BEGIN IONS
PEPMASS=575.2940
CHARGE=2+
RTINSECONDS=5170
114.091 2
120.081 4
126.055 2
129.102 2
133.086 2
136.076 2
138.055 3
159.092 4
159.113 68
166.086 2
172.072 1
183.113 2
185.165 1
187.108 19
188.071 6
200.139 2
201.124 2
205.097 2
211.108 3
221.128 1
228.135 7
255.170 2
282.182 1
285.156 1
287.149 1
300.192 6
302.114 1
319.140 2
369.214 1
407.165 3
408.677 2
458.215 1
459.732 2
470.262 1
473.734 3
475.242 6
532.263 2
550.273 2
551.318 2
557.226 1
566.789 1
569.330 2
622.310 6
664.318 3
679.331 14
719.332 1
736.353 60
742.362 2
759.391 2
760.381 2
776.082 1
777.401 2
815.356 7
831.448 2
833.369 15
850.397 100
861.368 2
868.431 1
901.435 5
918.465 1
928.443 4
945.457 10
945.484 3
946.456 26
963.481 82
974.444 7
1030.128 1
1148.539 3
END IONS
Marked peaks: y1 +W = 205.097; y2 +N = 319.140; y3 +R = 475.242; y4 +F = 622.310; y5 +G = 679.331; y6 +G = 736.353; y7 +N = 850.397; y8 +L = 963.481; b2 +SV = 187.108; b3 +L = 300.192; b8 = 831.448; b9 +N = 945.484; y2-NH3 = 302.114; y3-NH3 = 458.215; y6-NH3 = 719.332; y7-NH3 = 833.369; y8-NH3 = 946.456; y8-NH3^2+ = 473.734; b3-H2O = 282.182; a2 = 159.113; NG internal = 172.072; LN-CO internal = 200.139; LN internal = 228.135; LNG internal = 285.156; F immonium = 120.081; W immonium = 159.092
Top candidate: SVLNGGFRNW
Posterior probability: 0.99
Elemental formula: C52H76N16O14
Calculated mass: 1148.5727 Da
Precursor error: +0.7 ppm
Matched intensity: 80%
Bond coverage: 8 of 9
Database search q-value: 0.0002
Protein: Thiosulfate sulfurtransferase (TST, Q16762)
Organism: Homo sapiens
Order not shown by the fragments: S1-V2

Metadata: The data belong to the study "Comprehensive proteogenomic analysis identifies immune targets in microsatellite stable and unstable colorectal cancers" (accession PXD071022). Source species: Homo sapiens. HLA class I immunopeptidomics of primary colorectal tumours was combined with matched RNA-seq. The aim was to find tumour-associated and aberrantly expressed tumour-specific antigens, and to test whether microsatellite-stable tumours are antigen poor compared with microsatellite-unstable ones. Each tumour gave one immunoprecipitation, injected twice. Experimental condition: material: primary tumor tissue (large intestine); clinical group: colorectal adenocarcinoma; extract: HLA class I peptides (W6/32 immunoprecipitation). The experiment did not involve protease digestion of the sample. Acquired on Orbitrap Ascend.